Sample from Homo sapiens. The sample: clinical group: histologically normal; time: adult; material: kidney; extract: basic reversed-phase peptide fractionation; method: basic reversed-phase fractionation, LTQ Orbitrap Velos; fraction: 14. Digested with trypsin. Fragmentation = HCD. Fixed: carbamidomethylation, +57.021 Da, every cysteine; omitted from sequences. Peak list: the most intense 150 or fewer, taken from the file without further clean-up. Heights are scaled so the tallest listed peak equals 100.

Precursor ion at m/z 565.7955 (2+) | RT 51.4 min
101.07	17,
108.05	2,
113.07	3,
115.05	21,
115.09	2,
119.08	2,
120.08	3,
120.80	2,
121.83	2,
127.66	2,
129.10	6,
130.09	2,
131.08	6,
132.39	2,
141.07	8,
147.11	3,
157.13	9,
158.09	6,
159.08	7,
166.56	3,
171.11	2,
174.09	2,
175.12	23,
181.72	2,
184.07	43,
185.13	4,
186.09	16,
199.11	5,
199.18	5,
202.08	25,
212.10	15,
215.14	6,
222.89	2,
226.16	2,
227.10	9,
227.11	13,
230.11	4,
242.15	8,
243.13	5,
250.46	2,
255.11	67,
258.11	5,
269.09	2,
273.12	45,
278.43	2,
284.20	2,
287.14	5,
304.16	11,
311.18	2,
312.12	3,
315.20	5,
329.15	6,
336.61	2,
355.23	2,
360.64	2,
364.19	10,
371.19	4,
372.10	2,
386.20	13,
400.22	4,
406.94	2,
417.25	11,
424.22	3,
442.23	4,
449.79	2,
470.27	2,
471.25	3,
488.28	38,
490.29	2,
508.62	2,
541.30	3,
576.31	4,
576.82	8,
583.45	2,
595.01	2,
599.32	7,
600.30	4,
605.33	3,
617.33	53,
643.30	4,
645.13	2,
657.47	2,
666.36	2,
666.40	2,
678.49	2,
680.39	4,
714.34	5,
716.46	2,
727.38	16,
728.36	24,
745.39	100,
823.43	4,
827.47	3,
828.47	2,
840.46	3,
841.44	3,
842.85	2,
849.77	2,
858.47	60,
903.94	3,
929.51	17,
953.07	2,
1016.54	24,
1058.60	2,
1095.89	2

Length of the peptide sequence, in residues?
10 residues in total.

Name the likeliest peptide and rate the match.
(+43.01)-ASALQEALER [0.99]

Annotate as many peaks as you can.
175.12 (y1+ +R); 304.16 (y2+ +E); 417.25 (y3+ +L); 488.28 (y4+ +A); 617.33 (y5+ +E); 745.39 (y6+ +Q); 858.47 (y7+ +L); 929.51 (y8+ +A); 1016.54 (y9+ +S); 115.05 (b1+ +(+43.01)-A); 202.08 (b2+ +S); 273.12 (b3+ +A); 386.20 (b4+ +L); 643.30 (b6+ +QE); 714.34 (b7+ +A); 158.09 (y1-NH3+); 287.14 (y2-NH3+); 400.22 (y3-NH3+); 470.27 (y4-H2O+); 471.25 (y4-NH3+); 599.32 (y5-H2O+); 600.30 (y5-NH3+); 727.38 (y6-H2O+); 728.36 (y6-NH3+); 364.19 (y6-H2O++); 840.46 (y7-H2O+); 841.44 (y7-NH3+); 184.07 (b2-H2O+); 255.11 (b3-H2O+); 174.09 (a2+); 131.08 (internal SA-CO); 141.07 (internal SA-H2O); 157.13 (internal AL-CO); 159.08 (internal SA); 185.13 (internal AL); 215.14 (internal LE-CO); 230.11 (internal QE-CO); 242.15 (internal LQ); 243.13 (internal LE); 258.11 (internal QE); 329.15 (internal QEA); 371.19 (internal LQE); 442.23 (internal ALQE); 101.07 (imm Q)

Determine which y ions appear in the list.
y1, y2, y3, y4, y5, y6, y7, y8 and y9.

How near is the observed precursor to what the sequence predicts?
The mass error is +3.3 ppm, as the calculated m/z is 565.7937.

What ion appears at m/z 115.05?
The peak at m/z 115.05 belongs to b1+, i.e. the first residue (A), charge 1+.

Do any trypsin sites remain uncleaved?
No.